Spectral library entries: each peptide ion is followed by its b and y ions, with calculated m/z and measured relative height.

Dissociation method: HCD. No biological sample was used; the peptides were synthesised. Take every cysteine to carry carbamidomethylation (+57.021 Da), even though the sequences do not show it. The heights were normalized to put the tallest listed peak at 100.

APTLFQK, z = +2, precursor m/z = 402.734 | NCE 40
(422.240 100%) y3
(636.372 62%) y5
(275.171 56%) y2
(147.113 53%) y1
(535.324 39%) y4
(169.097 38%) b2
(367.216 12%) y6 2+
(270.145 11%) b3
(268.166 2%) y4 2+
(733.424 2%) y6

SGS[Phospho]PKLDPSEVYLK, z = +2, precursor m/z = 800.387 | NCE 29
(644.861 100%) y11 2+
(835.456 52%) y7
(765.318 23%) b7
(147.113 21%) y1
(260.197 21%) y2
(1063.567 20%) y9
(950.483 18%) y8
(1177.514 17%) b11
(423.260 15%) y3
(1078.445 14%) b10
(1340.577 10%) b12
(539.726 9%) b10 2+
(589.260 9%) b11 2+
(650.291 8%) b6
(1288.715 8%) y11
(522.329 7%) y4
(728.360 6%) y12 2+
(537.207 5%) b5
(1453.661 4%) b13
(596.335 3%) y10 2+
(670.792 3%) b12 2+

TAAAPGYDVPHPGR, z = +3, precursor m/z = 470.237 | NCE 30
(563.305 100%) y5
(547.773 70%) y10 2+
(173.092 53%) b2
(244.129 52%) b3
(329.193 31%) y3
(662.373 22%) y6
(997.485 18%) y9
(777.400 17%) y7
(499.246 9%) y9 2+
(466.252 8%) y4
(470.735 8%) y8 2+
(583.291 8%) y11 2+
(940.464 8%) y8
(315.166 7%) b4
(282.156 6%) y5 2+
(175.119 5%) y1
(331.690 4%) y6 2+
(1094.538 4%) y10
(233.630 3%) y4 2+
(389.204 3%) y7 2+
(232.140 2%) y2

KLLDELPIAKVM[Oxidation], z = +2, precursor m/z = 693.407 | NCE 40
(265.122 100%) y2
(166.053 91%) y1
(393.217 87%) y3
(674.391 78%) y6
(464.254 74%) y4
(712.424 61%) b6
(355.270 43%) b3
(242.186 30%) b2
(470.297 26%) b4
(599.340 22%) b5
(922.561 22%) b8
(993.598 17%) b9
(787.475 13%) y7
(809.477 9%) b7
(1031.544 9%) y9
(577.338 4%) y5
(1144.628 4%) y10

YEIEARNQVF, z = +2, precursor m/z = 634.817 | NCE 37
(976.521 100%) y8
(293.113 98%) b2
(863.437 58%) y7
(734.394 53%) y6
(1004.480 24%) b8
(166.086 20%) y1
(1105.564 18%) y9
(876.421 13%) b7
(663.357 11%) y5
(762.378 7%) b6
(406.197 5%) b3
(535.240 3%) b4
(502.743 2%) b8 2+
(507.256 2%) y4
(552.278 2%) b9 2+
(1103.548 2%) b9

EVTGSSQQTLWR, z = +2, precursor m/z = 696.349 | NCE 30
(1163.580 100%) y10
(1062.533 81%) y9
(918.479 66%) y7
(703.389 53%) y5
(361.198 52%) y2
(575.330 46%) y4
(229.118 44%) b2
(831.447 44%) y6
(1005.511 44%) y8
(175.119 42%) y1
(474.282 31%) y3
(582.294 31%) y10 2+
(330.166 11%) b3
(474.219 5%) b5
(387.187 4%) b4

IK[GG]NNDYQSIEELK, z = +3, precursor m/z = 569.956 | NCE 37
(718.398 100%) y6
(699.342 84%) b5
(518.282 59%) y4
(260.197 56%) y2
(147.113 38%) y1
(356.229 28%) b2
(631.366 28%) y5
(846.457 27%) y7
(389.239 25%) y3
(470.272 20%) b3
(584.315 16%) b4
(350.175 15%) b5 2+
(862.405 10%) b6
(1009.520 4%) y8

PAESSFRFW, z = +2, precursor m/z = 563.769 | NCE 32
(1029.479 100%) y8
(958.442 93%) y7
(829.399 57%) y6
(169.097 46%) b2
(742.367 22%) y5
(298.140 17%) b3
(655.335 11%) y4
(205.097 9%) y1
(352.166 4%) y2
(385.172 3%) b4
(508.267 3%) y3
(922.442 3%) b8
(388.190 2%) b7 2+
(775.373 2%) b7

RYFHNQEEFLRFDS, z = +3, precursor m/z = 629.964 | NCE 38
(467.240 100%) b3
(359.675 63%) b5 2+
(604.299 60%) b4
(302.653 48%) b4 2+
(784.399 39%) y6
(913.441 31%) y7
(1042.484 28%) y8
(423.704 23%) b6 2+
(637.330 23%) y5
(718.342 21%) b5
(524.246 20%) y4
(320.172 17%) b2
(488.225 16%) b7 2+
(552.747 13%) b8 2+
(106.050 10%) y1
(1170.543 9%) y9
(626.281 4%) b9 2+
(1284.585 4%) y10

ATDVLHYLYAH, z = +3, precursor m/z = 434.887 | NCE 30
(156.077 100%) y1
(402.195 60%) y6 2+
(666.325 35%) y5
(227.114 28%) y2
(565.785 27%) y9 2+
(803.383 25%) y6
(458.737 23%) y7 2+
(173.092 22%) b2
(390.177 20%) y3
(503.261 20%) y4
(616.309 17%) y10 2+
(508.272 10%) y8 2+
(916.468 9%) y7
(1076.541 3%) b9
(288.119 2%) b3

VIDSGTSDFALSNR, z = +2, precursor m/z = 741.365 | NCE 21
(1269.571 100%) y12
(213.160 69%) b2
(376.194 64%) y3
(909.442 44%) y8
(635.289 41%) y12 2+
(328.187 36%) b3
(1067.512 33%) y10
(1154.544 32%) y11
(489.278 30%) y4
(560.315 26%) y5
(1010.490 26%) y9
(822.410 24%) y7
(707.383 23%) y6
(415.219 18%) b4
(573.288 16%) b6
(691.831 16%) y13 2+
(1106.536 15%) b11
(993.452 14%) b10
(289.162 12%) y2
(775.347 11%) b8
(472.240 10%) b5
(660.320 7%) b7
(922.415 7%) b9
(577.775 5%) y11 2+
(175.119 4%) y1
(534.259 3%) y10 2+
(1193.568 3%) b12
(1382.655 2%) y13